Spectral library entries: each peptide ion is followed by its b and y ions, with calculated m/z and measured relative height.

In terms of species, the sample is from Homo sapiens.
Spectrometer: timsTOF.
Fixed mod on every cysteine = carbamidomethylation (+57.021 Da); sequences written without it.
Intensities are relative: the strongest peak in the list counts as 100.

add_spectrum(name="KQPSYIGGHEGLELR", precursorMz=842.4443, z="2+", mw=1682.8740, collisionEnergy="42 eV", mz_array=np.array([604.309, 717.393, 853.453, 910.474, 967.496, 968.495, 1080.580, 1427.728]), intensity_array=np.array([65, 100, 11, 38, 28, 32, 26, 30]), label=["b5", "b6", "y7", "y8", "y9", "b9", "y10", "y13"])

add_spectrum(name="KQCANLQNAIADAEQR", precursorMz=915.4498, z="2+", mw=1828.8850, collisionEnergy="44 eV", mz_array=np.array([303.178, 417.191, 503.257, 689.321, 802.405, 843.414, 873.442, 1115.544, 1141.578]), intensity_array=np.array([100, 31, 73, 44, 50, 42, 44, 29, 40]), label=["y2", "b3", "y4", "y6", "y7", "b7", "y8", "y10", "b10"])

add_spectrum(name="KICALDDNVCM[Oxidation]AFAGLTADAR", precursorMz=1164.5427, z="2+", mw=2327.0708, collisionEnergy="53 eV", mz_array=np.array([246.156, 533.268, 586.338, 774.410, 816.392, 921.479, 1029.503]), intensity_array=np.array([100, 39, 60, 44, 31, 36, 42]), label=["y2", "y5", "b5", "y8", "b7", "y9", "b9"])

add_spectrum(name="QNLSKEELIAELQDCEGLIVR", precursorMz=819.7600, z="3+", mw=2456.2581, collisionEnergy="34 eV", mz_array=np.array([243.109, 274.187, 356.193, 387.271, 415.206, 423.729, 443.225, 471.748, 500.355, 528.290, 545.271, 557.377, 563.809, 571.320, 601.814, 628.330, 666.335, 684.872, 686.420, 700.362, 701.853, 748.901, 758.395, 806.415, 814.937, 829.405, 846.450, 886.430, 942.489, 950.951, 961.477, 979.462, 1036.004, 1051.544, 1055.573, 1089.536, 1092.546, 1126.610, 1142.080, 1202.620, 1255.653, 1331.662, 1368.737, 1402.699]), intensity_array=np.array([15, 32, 18, 37, 22, 17, 13, 10, 29, 21, 20, 36, 66, 14, 32, 92, 11, 40, 25, 17, 35, 40, 22, 11, 13, 16, 59, 4, 24, 36, 100, 33, 8, 9, 22, 50, 16, 9, 11, 5, 4, 12, 4, 9]), label=["b2", "y2", "b3", "y3", "b7(2+)", "y7(2+)", "b4", "b8(2+)", "y4", "b9(2+)", "y9(2+)", "y5", "b10(2+)", "b5", "y10(2+)", "b11(2+)", "y11(2+)", "b12(2+)", "y6", "b6", "y12(2+)", "b13(2+)", "y13(2+)", "b14(2+)", "y14(2+)", "b7", "y7", "b15(2+)", "b8", "b16(2+)", "y8", "b17(2+)", "b18(2+)", "y18(2+)", "b9", "y9", "b19(2+)", "b10", "b20(2+)", "y10", "b11", "y11", "b12", "y12"])

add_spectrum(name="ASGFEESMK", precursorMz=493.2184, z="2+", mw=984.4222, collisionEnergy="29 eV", mz_array=np.array([278.153, 365.185, 494.228, 623.271, 770.339, 827.360, 914.392]), intensity_array=np.array([57, 13, 26, 52, 40, 100, 28]), label=["y2", "y3", "y4", "y5", "y6", "y7", "y8"])

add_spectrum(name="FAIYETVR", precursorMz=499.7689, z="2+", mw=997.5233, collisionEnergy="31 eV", mz_array=np.array([219.113, 332.197, 375.235, 504.278, 667.341, 780.425, 851.462]), intensity_array=np.array([19, 11, 21, 24, 100, 77, 36]), label=["b2", "b3", "y3", "y4", "y5", "y6", "y7"])

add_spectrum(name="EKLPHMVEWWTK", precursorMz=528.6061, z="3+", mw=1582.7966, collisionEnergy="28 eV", mz_array=np.array([303.174, 371.229, 558.768, 605.341, 607.295, 620.319, 663.837, 736.381, 749.362, 848.430, 964.492, 979.471, 1116.530]), intensity_array=np.array([84, 47, 84, 41, 46, 87, 42, 100, 45, 46, 48, 88, 65]), label=["b5(2+)", "b3", "y8(2+)", "b5", "y9(2+)", "y4", "y10(2+)", "b6", "y5", "y6", "b8", "y7", "y8"])

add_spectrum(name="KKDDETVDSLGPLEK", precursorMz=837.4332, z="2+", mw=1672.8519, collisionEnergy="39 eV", mz_array=np.array([276.155, 372.224, 486.292, 487.251, 543.314, 616.294, 656.398, 717.341, 743.430, 816.410, 858.457, 931.437, 1058.573, 1131.553, 1187.615, 1188.574, 1302.642, 1398.711]), intensity_array=np.array([75, 100, 35, 52, 57, 34, 50, 70, 50, 35, 71, 27, 30, 47, 28, 73, 29, 53]), label=["y2", "b3", "y4", "b4", "y5", "b5", "y6", "b6", "y7", "b7", "y8", "b8", "y10", "b10", "y11", "b11", "y12", "b13"])

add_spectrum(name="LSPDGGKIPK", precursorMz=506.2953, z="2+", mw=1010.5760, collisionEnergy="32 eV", mz_array=np.array([542.366, 599.388, 655.341, 714.414, 768.425, 811.467, 898.499]), intensity_array=np.array([100, 32, 17, 42, 38, 30, 54]), label=["y5", "y6", "b7", "y7", "b8", "y8", "y9"])

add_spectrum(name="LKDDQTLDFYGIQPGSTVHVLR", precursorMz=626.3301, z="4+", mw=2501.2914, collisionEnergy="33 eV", mz_array=np.array([288.203, 387.271, 465.232, 483.280, 524.330, 547.309, 600.299, 623.399, 648.809, 701.346, 713.894, 724.446, 787.428, 811.478, 814.430, 868.500, 929.457, 965.553, 1076.526, 1263.717, 1409.695]), intensity_array=np.array([22, 46, 100, 67, 39, 47, 75, 31, 85, 36, 57, 23, 33, 36, 20, 12, 31, 69, 54, 40, 39]), label=["y2", "y3", "b8(2+)", "y9(2+)", "y4", "y10(2+)", "b5", "y5", "b11(2+)", "b6", "y13(2+)", "y6", "y14(2+)", "y7", "b7", "y8", "b8", "y9", "b9", "y12", "b12"])

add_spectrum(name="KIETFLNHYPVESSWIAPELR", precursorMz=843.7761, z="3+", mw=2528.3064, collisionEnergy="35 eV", mz_array=np.array([288.203, 293.171, 371.229, 442.753, 492.269, 514.298, 573.801, 585.336, 594.306, 619.345, 622.327, 671.861, 692.367, 698.420, 732.429, 736.383, 773.899, 779.899, 823.415, 846.472, 884.499, 916.454, 955.992, 971.531, 972.996, 983.531, 1008.515, 1058.563, 1080.050, 1121.563, 1146.594, 1187.605, 1201.113, 1286.674, 1383.727]), intensity_array=np.array([54, 36, 21, 29, 38, 43, 100, 38, 7, 28, 31, 25, 45, 21, 25, 21, 23, 20, 11, 29, 7, 41, 14, 17, 36, 16, 23, 7, 22, 31, 15, 17, 30, 11, 7]), label=["y2", "y5(2+)", "b3", "y7(2+)", "b8(2+)", "y4", "b9(2+)", "y5", "y10(2+)", "b5", "b10(2+)", "b11(2+)", "y12(2+)", "y6", "b6", "b12(2+)", "y13(2+)", "b13(2+)", "b14(2+)", "b7", "y7", "b15(2+)", "y16(2+)", "y8", "b16(2+)", "b8", "b17(2+)", "y9", "y18(2+)", "b19(2+)", "b9", "y10", "y20(2+)", "y11", "y12"])

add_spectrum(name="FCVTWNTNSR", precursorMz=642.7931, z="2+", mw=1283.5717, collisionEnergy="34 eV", mz_array=np.array([308.106, 376.194, 407.175, 477.242, 508.222, 591.284, 777.364, 878.411, 977.480, 1137.511]), intensity_array=np.array([75, 38, 43, 50, 33, 30, 49, 100, 41, 28]), label=["b2", "y3", "b3", "y4", "b4", "y5", "y6", "y7", "y8", "y9"])

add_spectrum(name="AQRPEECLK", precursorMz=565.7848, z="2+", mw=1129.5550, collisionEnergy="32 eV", mz_array=np.array([356.204, 549.270, 711.342, 775.365, 871.373, 984.457]), intensity_array=np.array([56, 100, 50, 50, 34, 62]), label=["b3", "y4", "b6", "y6", "b7", "b8"])

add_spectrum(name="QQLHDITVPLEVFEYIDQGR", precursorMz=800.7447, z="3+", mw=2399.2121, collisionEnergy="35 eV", mz_array=np.array([360.199, 468.251, 475.226, 507.267, 514.246, 573.319, 588.310, 637.841, 687.375, 733.370, 735.378, 751.373, 782.904, 836.426, 880.416, 906.962, 935.495, 1027.484, 1126.553, 1145.631, 1255.595, 1274.674, 1373.742]), intensity_array=np.array([27, 74, 58, 35, 35, 28, 28, 40, 30, 28, 22, 100, 45, 41, 23, 10, 48, 34, 22, 27, 20, 29, 29]), label=["y3", "b8(2+)", "y4", "b4", "y8(2+)", "b10(2+)", "y5", "b11(2+)", "b12(2+)", "y12(2+)", "b6", "y6", "y13(2+)", "b7", "y7", "b15(2+)", "b8", "y8", "y9", "b10", "y10", "b11", "b12"])